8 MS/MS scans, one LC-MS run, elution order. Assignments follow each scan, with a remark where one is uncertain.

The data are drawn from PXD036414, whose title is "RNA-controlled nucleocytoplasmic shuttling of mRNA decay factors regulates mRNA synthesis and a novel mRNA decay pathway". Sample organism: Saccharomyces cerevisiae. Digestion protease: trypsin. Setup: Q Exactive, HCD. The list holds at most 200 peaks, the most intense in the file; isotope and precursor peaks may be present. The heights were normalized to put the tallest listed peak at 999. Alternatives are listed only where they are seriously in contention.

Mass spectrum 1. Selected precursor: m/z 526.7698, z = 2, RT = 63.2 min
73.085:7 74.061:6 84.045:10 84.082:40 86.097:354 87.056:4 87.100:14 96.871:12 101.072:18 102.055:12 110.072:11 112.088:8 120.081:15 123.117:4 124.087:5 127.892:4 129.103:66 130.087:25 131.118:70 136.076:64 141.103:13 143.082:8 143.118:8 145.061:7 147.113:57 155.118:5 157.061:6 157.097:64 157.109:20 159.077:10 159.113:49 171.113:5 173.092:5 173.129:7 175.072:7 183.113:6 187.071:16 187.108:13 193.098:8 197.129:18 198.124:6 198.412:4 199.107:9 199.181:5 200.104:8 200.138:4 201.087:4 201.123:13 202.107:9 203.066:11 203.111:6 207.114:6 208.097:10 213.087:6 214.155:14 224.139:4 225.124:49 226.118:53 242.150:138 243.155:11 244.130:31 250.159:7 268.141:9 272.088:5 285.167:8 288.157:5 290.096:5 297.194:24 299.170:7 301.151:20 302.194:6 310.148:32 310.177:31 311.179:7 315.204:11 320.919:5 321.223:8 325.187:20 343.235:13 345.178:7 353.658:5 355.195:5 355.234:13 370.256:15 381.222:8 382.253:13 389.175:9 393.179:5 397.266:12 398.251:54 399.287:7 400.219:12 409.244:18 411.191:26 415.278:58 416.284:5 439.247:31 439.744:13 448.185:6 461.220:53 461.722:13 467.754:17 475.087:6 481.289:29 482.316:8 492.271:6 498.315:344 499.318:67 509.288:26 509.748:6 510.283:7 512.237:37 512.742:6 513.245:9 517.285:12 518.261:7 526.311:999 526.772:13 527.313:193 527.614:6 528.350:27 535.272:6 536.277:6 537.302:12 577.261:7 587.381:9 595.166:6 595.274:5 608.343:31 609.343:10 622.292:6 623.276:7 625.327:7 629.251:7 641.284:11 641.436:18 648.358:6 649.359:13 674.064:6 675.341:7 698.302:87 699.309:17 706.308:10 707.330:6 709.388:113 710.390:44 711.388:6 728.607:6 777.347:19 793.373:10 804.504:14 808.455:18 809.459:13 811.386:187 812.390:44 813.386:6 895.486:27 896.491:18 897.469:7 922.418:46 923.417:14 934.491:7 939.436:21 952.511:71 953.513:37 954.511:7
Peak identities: 147.113 [y(1)], 411.191 [y(3)], 512.237 [y(4)], 641.284 [y(5)], 698.302 [y(6)], 811.386 [y(7)], 242.150 [b(2)], 355.234 [b(3)], 129.103 [y(1)-H2O], 130.087 [y(1)-NH3], 393.179 [y(3)-H2O], 623.276 [y(5)-H2O], 793.373 [y(7)-H2O], 922.418 [y(8)-NH3], 461.220 [y(8)-H2O^2+], 224.139 [b(2)-H2O], 225.124 [b(2)-NH3], 214.155 [a(2)], 526.772 [p^2+], 299.170 [internal-QLG], 74.061 [immonium T], 84.045 [immonium E-H2O], 84.082 [immonium K-NH3], 86.097 [immonium L/I], 101.072 [immonium Q], 102.055 [immonium E], 87.100 [immonium L/I 13C], 243.155 [b(2) 13C], 461.722 [y(8)-H2O^2+ 13C], 513.245 [y(4) 13C], 699.309 [y(6) 13C], 812.390 [y(7) 13C], 813.386 [y(7) 13C2], 923.417 [y(8)-NH3 13C]
Proposed peptides:
* IQLGETTM[Dioxidation]K: highly likely, 90%
PTMs: dioxidation on M8 | Elemental formula: C43H77N11O17S | Precursor mass error: +2.9 ppm | Share of listed intensity explained: 29%

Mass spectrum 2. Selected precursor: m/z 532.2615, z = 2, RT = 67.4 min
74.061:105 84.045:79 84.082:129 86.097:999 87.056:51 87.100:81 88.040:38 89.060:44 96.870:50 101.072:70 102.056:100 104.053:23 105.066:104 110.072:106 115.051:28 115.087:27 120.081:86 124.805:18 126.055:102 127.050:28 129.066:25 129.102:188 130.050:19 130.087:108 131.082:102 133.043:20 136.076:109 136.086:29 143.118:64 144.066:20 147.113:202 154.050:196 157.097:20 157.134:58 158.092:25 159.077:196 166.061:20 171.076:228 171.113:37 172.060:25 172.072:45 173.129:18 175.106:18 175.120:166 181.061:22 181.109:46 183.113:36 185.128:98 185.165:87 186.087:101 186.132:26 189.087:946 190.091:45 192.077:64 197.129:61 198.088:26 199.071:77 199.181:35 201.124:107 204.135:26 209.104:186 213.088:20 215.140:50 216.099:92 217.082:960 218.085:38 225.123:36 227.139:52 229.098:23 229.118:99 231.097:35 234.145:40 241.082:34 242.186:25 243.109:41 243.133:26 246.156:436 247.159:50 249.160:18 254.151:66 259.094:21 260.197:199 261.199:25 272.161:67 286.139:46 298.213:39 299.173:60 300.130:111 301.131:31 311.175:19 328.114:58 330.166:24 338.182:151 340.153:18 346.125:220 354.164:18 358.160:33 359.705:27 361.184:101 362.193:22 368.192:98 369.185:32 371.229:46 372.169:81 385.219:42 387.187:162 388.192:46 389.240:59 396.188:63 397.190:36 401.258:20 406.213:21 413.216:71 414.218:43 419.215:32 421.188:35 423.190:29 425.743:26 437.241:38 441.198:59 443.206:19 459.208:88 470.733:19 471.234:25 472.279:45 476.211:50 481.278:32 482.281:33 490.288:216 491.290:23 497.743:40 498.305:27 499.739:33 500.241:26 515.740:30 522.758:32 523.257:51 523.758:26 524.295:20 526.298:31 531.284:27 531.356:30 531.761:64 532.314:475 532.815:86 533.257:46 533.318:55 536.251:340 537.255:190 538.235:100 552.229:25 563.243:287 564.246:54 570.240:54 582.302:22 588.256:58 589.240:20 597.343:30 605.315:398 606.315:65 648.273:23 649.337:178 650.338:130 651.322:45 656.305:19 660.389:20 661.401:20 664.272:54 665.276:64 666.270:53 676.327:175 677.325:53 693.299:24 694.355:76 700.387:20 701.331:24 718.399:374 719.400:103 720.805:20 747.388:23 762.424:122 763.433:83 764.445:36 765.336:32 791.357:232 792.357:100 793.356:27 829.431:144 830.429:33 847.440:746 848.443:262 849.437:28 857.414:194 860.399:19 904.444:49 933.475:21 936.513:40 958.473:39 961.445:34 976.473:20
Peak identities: 147.113 [y(1)], 260.197 [y(2)], 389.240 [y(3)], 490.288 [y(4)], 605.315 [y(5)], 718.399 [y(6)], 359.705 [y(6)^2+], 847.440 [y(7)], 217.082 [b(2)], 346.125 [b(3)], 459.208 [b(4)], 129.102 [y(1)-H2O], 130.087 [y(1)-NH3], 242.186 [y(2)-H2O], 371.229 [y(3)-H2O], 472.279 [y(4)-H2O], 700.387 [y(6)-H2O], 829.431 [y(7)-H2O], 958.473 [y(8)-H2O], 199.071 [b(2)-H2O], 328.114 [b(3)-H2O], 441.198 [b(4)-H2O], 189.087 [a(2)], 523.257 [p-H2O^2+], 201.124 [internal-LD-CO], 213.088 [internal-TE-H2O], 215.140 [internal-EL-CO], 225.123 [internal-EL-H2O], 229.118 [internal-LD], 231.097 [internal-TE], 241.082 [internal-Q[Deamidated]E-H2O], 243.133 [internal-EL], 259.094 [internal-Q[Deamidated]E], 330.166 [internal-LDT], 340.153 [internal-ELD-H2O], 358.160 [internal-ELD], 74.061 [immonium T], 84.045 [immonium E-H2O], 84.082 [immonium K-NH3], 86.097 [immonium L/I], 88.040 [immonium D], 102.056 [immonium E], 87.100 [immonium L/I 13C], 190.091 [a(2) 13C], 218.085 [b(2) 13C], 261.199 [y(2) 13C], 491.290 [y(4) 13C], 523.758 [p-H2O^2+ 13C], 606.315 [y(5) 13C], 719.400 [y(6) 13C], 830.429 [y(7)-H2O 13C], 848.443 [y(7) 13C]
Proposed peptides:
* SQ[Deamidated]ELDTELK: almost certain, 98%
PTMs: deamidation on Q2 | Elemental formula: C44H74N10O20 | Precursor mass error: +0.3 ppm | Share of listed intensity explained: 45%

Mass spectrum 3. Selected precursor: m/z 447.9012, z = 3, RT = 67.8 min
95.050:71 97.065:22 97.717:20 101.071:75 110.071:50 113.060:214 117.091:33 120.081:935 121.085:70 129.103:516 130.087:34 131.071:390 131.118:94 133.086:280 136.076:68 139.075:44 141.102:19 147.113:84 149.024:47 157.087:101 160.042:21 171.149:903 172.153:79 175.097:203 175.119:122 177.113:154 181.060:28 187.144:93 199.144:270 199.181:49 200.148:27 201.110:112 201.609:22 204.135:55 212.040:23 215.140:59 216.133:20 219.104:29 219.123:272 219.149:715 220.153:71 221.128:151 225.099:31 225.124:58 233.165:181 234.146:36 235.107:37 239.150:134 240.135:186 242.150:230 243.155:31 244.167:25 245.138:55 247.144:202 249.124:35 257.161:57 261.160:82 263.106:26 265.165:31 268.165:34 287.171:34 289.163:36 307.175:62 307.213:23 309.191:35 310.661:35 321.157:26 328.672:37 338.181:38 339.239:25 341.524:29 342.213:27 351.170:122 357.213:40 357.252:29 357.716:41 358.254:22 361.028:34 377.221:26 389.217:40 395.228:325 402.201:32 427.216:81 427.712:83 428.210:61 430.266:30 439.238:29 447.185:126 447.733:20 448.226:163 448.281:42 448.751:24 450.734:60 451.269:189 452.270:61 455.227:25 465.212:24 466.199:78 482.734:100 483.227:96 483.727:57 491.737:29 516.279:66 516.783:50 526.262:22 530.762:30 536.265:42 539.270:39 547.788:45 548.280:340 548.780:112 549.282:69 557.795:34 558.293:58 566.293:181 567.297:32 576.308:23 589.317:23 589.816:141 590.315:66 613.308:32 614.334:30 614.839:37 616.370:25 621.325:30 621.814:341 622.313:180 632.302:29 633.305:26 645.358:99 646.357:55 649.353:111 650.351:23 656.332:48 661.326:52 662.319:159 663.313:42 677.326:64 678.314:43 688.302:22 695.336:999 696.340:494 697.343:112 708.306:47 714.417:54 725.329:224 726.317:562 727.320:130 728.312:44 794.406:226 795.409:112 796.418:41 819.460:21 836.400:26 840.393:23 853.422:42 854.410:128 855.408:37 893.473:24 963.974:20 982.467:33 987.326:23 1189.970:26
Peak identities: 147.113 [y(1)], 204.135 [y(2)], 351.170 [y(3)], 466.199 [y(4)], 726.317 [y(6)], 854.410 [y(7)], 427.712 [y(7)^2+], 982.467 [y(8)], 491.737 [y(8)^2+], 548.280 [y(9)^2+], 621.814 [y(10)^2+], 247.144 [b(2)], 129.103 [y(1)-H2O], 130.087 [y(1)-NH3], 287.171 [y(3)-CH4SO], 402.201 [y(4)-CH4SO], 662.319 [y(6)-CH4SO], 483.227 [y(8)-NH3^2+], 516.279 [y(9)-CH4SO^2+], 589.816 [y(10)-CH4SO^2+], 613.308 [y(10)-NH3^2+], 219.149 [a(2)], 389.217 [internal-FLQ], 101.071 [immonium Q], 120.081 [immonium F], 136.076 [immonium Y], 121.085 [immonium F 13C], 220.153 [a(2) 13C], 428.210 [y(7)^2+ 13C], 483.727 [y(8)-NH3^2+ 13C], 516.783 [y(9)-CH4SO^2+ 13C], 548.780 [y(9)^2+ 13C], 549.282 [y(9)^2+ 13C2], 590.315 [y(10)-CH4SO^2+ 13C], 622.313 [y(10)^2+ 13C], 727.320 [y(6) 13C], 855.408 [y(7) 13C]
Proposed peptides:
* VFLQKPYN[Deamidated]M[Oxidation]GK: almost certain, 98%
PTMs: deamidation on N8 and oxidation on M9 | Elemental formula: C62H96N14O17S | Precursor mass error: +1.4 ppm | Share of listed intensity explained: 35%

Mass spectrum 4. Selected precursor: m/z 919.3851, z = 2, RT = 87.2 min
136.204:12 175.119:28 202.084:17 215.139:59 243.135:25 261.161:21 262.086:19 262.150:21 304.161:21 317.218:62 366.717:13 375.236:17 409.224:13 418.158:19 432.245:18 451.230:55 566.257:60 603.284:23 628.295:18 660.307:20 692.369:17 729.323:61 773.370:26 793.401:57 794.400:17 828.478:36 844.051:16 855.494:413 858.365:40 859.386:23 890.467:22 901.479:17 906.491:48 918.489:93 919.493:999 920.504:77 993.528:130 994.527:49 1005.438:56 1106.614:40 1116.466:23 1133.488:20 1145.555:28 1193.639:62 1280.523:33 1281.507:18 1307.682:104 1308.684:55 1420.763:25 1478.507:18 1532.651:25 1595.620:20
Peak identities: 175.119 [y(1)], 304.161 [y(2)], 451.230 [y(3)], 566.257 [y(4)], 729.323 [y(5)], 858.365 [y(6)], 1005.438 [y(7)], 1133.488 [y(8)], 1280.523 [y(9)], 1595.620 [y(12)], 243.135 [b(2)], 1116.466 [y(8)-NH3], 215.139 [a(2)]
Proposed peptides:
* EIADEM[Oxidation]QFEYN[Deamidated]FER: almost certain, 99%
PTMs: oxidation on M6 and deamidation on N11 | Elemental formula: C80H112N18O30S | Precursor mass error: +2.4 ppm | Share of listed intensity explained: 16%

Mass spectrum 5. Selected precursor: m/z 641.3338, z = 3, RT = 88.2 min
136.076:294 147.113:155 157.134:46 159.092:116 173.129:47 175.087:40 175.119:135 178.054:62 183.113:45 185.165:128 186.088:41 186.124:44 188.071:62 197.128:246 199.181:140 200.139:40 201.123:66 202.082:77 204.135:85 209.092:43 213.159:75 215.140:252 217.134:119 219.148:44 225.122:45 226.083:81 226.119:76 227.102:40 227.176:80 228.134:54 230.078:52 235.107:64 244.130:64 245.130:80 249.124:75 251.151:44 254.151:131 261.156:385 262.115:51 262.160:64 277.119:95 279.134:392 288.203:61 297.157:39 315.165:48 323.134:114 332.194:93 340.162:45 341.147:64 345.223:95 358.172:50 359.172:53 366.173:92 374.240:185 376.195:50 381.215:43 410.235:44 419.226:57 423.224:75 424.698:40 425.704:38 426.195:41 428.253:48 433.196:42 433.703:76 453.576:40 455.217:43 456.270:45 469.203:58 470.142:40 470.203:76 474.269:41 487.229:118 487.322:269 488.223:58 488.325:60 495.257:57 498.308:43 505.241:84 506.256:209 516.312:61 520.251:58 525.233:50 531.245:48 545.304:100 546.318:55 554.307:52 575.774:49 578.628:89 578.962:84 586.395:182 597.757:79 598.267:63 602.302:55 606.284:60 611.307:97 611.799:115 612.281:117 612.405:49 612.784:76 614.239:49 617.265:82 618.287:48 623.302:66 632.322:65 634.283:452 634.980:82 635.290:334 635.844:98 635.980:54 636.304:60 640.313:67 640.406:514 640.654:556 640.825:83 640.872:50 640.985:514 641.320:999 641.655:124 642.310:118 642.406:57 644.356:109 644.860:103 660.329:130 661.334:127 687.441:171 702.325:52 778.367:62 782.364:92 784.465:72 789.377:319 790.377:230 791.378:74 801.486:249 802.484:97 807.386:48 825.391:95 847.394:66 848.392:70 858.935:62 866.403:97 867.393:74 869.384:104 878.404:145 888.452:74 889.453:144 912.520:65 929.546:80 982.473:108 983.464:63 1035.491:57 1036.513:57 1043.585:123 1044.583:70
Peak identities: 147.113 [y(1)], 261.156 [y(2)], 374.240 [y(3)], 487.322 [y(4)], 586.395 [y(5)], 687.441 [y(6)], 801.486 [y(7)], 929.546 [y(8)], 1043.585 [y(9)], 644.356 [y(11)^2+], 230.078 [b(2)], 358.172 [b(3)], 505.241 [b(4)], 634.283 [b(5)], 366.173 [b(6)^2+], 878.404 [b(7)], 244.130 [y(2)-NH3], 912.520 [y(8)-NH3], 456.270 [y(8)-H2O^2+], 635.844 [y(11)-NH3^2+], 340.162 [b(3)-H2O], 341.147 [b(3)-NH3], 487.229 [b(4)-H2O], 202.082 [a(2)], 606.284 [a(5)], 297.157 [internal-NTV-H2O], 315.165 [internal-NTV], 359.172 [internal-PFN], 428.253 [internal-NTVL], 702.325 [internal-PFNQNT], 262.160 [y(2) 13C], 488.325 [y(4) 13C], 635.290 [b(5) 13C], 644.860 [y(11)^2+ 13C], 802.484 [y(7) 13C], 1044.583 [y(9) 13C]
Proposed peptides:
* DNKFEPFNQNTVLINK isolated at M+1: almost certain, 99%
PTMs: none | Elemental formula: C86H133N23O27 | Share of listed intensity explained: 27%

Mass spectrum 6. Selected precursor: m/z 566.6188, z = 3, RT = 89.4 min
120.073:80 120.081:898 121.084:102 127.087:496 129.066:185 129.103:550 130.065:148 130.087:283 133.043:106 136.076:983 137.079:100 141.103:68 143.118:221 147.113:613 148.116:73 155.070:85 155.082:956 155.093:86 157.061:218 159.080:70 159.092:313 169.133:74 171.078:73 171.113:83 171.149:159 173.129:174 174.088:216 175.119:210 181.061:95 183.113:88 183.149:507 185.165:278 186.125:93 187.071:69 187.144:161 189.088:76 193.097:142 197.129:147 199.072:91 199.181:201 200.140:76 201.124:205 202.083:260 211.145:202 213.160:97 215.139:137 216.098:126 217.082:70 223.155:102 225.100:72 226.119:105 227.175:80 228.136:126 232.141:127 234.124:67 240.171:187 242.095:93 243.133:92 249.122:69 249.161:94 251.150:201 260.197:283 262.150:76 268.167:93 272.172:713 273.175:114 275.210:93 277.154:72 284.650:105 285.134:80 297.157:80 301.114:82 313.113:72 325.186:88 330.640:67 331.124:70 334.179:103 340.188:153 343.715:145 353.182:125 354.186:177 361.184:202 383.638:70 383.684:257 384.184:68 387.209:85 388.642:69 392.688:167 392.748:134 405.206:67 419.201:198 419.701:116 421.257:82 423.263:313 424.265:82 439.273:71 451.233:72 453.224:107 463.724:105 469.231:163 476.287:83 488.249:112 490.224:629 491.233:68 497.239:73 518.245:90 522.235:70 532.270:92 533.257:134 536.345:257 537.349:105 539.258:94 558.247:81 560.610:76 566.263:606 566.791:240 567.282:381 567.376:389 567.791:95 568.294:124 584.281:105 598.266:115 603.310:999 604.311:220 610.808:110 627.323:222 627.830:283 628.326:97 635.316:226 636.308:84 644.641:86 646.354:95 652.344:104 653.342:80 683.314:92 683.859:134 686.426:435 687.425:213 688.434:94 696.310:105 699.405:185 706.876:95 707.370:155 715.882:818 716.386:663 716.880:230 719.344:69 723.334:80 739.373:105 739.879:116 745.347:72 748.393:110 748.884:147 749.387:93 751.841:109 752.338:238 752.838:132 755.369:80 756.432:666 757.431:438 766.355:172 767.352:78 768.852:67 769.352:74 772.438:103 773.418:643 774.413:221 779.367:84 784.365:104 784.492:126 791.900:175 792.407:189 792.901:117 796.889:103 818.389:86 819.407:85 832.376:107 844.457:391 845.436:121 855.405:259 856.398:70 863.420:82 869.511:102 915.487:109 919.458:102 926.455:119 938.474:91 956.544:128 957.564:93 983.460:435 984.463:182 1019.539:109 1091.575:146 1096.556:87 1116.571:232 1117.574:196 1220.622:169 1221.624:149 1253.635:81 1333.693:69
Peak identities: 147.113 [y(1)], 260.197 [y(2)], 423.263 [y(3)], 536.345 [y(4)], 699.405 [y(5)], 756.432 [y(6)], 869.511 [y(7)], 956.544 [y(8)], 1116.571 [y(9)], 1253.635 [y(10)], 627.323 [y(10)^2+], 683.859 [y(11)^2+], 748.393 [y(12)^2+], 791.900 [y(13)^2+], 202.083 [b(2)], 331.124 [b(3)], 129.103 [y(1)-H2O], 130.087 [y(1)-NH3], 739.373 [y(12)-H2O^2+], 739.879 [y(12)-NH3^2+], 313.113 [b(3)-H2O], 174.088 [a(2)], 560.610 [p-NH3^3+], 334.179 [internal-LGY], 497.239 [internal-GYLY], 133.043 [immonium C(cam)], 136.076 [immonium Y], 137.079 [immonium Y 13C], 148.116 [y(1) 13C], 424.265 [y(3) 13C], 537.349 [y(4) 13C], 627.830 [y(10)^2+ 13C], 628.326 [y(10)^2+ 13C2], 757.431 [y(6) 13C], 792.407 [y(13)^2+ 13C], 792.901 [y(13)^2+ 13C2], 1117.574 [y(9) 13C]
Proposed peptides:
* NSEIHC[Carbamidomethyl]SLGYLYLK isolated at M+1: almost certain, 99%
PTMs: carbamidomethylation on C6 | Elemental formula: C76H117N19O23S | Share of listed intensity explained: 23%

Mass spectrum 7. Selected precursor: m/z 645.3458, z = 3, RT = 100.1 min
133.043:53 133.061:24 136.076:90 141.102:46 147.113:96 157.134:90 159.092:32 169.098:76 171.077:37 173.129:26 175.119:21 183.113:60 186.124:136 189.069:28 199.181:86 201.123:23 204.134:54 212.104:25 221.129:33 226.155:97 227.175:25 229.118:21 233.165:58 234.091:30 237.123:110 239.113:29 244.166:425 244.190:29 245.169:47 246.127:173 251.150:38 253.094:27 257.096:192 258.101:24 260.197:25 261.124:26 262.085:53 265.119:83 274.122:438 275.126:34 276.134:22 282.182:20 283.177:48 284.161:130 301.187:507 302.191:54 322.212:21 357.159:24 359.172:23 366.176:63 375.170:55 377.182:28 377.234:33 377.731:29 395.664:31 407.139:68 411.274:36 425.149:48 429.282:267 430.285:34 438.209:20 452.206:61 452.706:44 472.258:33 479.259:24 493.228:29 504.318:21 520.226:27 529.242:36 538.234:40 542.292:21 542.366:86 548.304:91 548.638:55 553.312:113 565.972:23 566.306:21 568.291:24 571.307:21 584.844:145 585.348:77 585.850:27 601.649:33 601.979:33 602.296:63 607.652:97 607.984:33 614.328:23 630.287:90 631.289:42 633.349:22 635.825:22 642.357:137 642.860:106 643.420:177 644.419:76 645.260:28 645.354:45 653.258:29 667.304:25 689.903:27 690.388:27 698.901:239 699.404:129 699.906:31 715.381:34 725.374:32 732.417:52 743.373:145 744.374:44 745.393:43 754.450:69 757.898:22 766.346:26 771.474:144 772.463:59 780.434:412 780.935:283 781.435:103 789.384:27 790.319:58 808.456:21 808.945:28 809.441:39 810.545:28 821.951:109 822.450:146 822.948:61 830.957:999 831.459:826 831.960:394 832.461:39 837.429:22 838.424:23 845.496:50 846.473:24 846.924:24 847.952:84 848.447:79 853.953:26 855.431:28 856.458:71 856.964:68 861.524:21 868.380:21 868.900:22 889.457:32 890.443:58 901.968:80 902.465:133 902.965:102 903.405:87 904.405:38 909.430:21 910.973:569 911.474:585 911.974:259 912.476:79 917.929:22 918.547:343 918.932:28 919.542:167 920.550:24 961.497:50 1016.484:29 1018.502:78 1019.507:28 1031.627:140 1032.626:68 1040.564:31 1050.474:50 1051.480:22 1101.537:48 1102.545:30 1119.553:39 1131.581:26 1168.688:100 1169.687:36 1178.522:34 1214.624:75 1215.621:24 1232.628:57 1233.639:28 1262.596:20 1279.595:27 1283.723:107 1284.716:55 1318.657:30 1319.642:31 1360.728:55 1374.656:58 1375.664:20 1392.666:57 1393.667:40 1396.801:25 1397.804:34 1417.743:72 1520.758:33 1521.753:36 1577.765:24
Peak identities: 204.134 [y(1)], 301.187 [y(2)], 429.282 [y(3)], 542.366 [y(4)], 643.420 [y(5)], 322.212 [y(5)^2+], 771.474 [y(6)], 918.547 [y(7)], 1031.627 [y(8)], 1168.688 [y(9)], 584.844 [y(9)^2+], 1283.723 [y(10)], 642.357 [y(10)^2+], 1396.801 [y(11)], 698.901 [y(11)^2+], 780.434 [y(12)^2+], 830.957 [y(13)^2+], 910.973 [y(14)^2+], 607.652 [y(14)^3+], 274.122 [b(2)], 375.170 [b(3)], 538.234 [b(4)], 766.346 [b(6)], 903.405 [b(7)], 452.206 [b(7)^2+], 1016.484 [b(8)], 1392.666 [b(11)], 186.124 [y(1)-H2O], 283.177 [y(2)-H2O], 284.161 [y(2)-NH3], 411.274 [y(3)-H2O], 754.450 [y(6)-NH3], 377.234 [y(6)-H2O^2+], 377.731 [y(6)-NH3^2+], 633.349 [y(10)-H2O^2+], 689.903 [y(11)-H2O^2+], 690.388 [y(11)-NH3^2+], 821.951 [y(13)-H2O^2+], 822.450 [y(13)-NH3^2+], 901.968 [y(14)-H2O^2+], 902.465 [y(14)-NH3^2+], 357.159 [b(3)-H2O], 520.226 [b(4)-H2O], 1374.656 [b(11)-H2O], 246.127 [a(2)], 201.123 [internal-ID-CO], 226.155 [internal-KP], 229.118 [internal-ID], 234.091 [internal-C[Carbamidomethyl]T-CO], 237.123 [internal-TY-CO], 251.150 [internal-HL], 253.094 [internal-DH], 262.085 [internal-C[Carbamidomethyl]T], 265.119 [internal-TY], 276.134 [internal-FQ], 359.172 [internal-FQT-H2O], 366.176 [internal-IDH], 377.182 [internal-FQT], 407.139 [internal-C[Carbamidomethyl]TY-H2O], 425.149 [internal-C[Carbamidomethyl]TY], 479.259 [internal-IDHL], 493.228 [internal-TYID], 529.242 [internal-YIDH], 133.043 [immonium C(cam)], 136.076 [immonium Y], 275.126 [b(2) 13C], 302.191 [y(2) 13C], 430.285 [y(3) 13C], 452.706 [b(7)^2+ 13C], 585.348 [y(9)^2+ 13C], 585.850 [y(9)^2+ 13C2], 607.984 [y(14)^3+ 13C], 642.860 [y(10)^2+ 13C], 644.419 [y(5) 13C], 699.404 [y(11)^2+ 13C], 699.906 [y(11)^2+ 13C2], 780.935 [y(12)^2+ 13C], 781.435 [y(12)^2+ 13C2], 822.948 [y(13)-NH3^2+ 13C], 831.459 [y(13)^2+ 13C], 831.960 [y(13)^2+ 13C2], 832.461 [y(13)^2+ 13C3], 902.965 [y(14)-NH3^2+ 13C], 904.405 [b(7) 13C], 911.474 [y(14)^2+ 13C], 911.974 [y(14)^2+ 13C2], 912.476 [y(14)^2+ 13C3], 919.542 [y(7) 13C], 920.550 [y(7) 13C2], 1032.626 [y(8) 13C], 1169.687 [y(9) 13C], 1284.716 [y(10) 13C], 1375.664 [b(11)-H2O 13C], 1393.667 [b(11) 13C], 1397.804 [y(11) 13C]
Proposed peptides:
* IC[Carbamidomethyl]TYIDHLFQTIKPK[Carbamidomethyl]: more likely than not, 75%

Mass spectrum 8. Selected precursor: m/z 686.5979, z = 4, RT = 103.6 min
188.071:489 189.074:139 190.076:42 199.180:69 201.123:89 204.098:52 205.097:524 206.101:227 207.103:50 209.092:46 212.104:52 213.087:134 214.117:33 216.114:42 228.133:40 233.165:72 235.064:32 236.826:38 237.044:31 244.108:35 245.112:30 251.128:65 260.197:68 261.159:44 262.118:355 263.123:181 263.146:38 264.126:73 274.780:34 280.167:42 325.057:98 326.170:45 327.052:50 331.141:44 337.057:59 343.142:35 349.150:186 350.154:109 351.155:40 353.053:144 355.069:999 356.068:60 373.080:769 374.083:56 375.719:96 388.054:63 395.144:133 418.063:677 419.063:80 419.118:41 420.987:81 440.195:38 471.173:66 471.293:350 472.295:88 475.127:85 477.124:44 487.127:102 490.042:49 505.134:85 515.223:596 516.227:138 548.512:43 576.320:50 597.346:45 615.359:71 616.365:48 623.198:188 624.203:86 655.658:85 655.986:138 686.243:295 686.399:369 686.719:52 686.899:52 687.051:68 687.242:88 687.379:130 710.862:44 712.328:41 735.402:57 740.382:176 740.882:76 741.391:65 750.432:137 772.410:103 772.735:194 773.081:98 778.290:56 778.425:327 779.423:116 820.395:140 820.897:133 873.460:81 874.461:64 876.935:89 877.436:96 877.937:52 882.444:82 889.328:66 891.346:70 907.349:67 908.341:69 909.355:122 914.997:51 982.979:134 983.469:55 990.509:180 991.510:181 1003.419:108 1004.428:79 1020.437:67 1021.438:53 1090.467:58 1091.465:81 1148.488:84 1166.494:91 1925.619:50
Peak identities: 260.197 [y(2)], 471.293 [y(4)], 873.460 [y(7)], 740.382 [y(12)^2+], 820.395 [y(13)^2+], 876.935 [y(14)^2+], 982.979 [y(16)^2+], 655.658 [y(16)^3+], 261.159 [b(2)], 615.359 [b(5)], 778.425 [b(6)], 990.509 [b(8)], 597.346 [b(5)-H2O], 233.165 [a(2)], 750.432 [a(6)], 472.295 [y(4) 13C], 616.365 [b(5) 13C], 740.882 [y(12)^2+ 13C], 741.391 [y(12)^2+ 13C2], 779.423 [b(6) 13C], 820.897 [y(13)^2+ 13C], 874.461 [y(7) 13C], 877.436 [y(14)^2+ 13C], 877.937 [y(14)^2+ 13C2], 991.510 [b(8) 13C]
Proposed peptides:
* FLRPTYPDLC[Carbamidomethyl]SIYDKWTDPNLK isolated at M+1: highly likely, 90%
PTMs: carbamidomethylation on C10 | Elemental formula: C127H188N30O36S | Share of listed intensity explained: 20%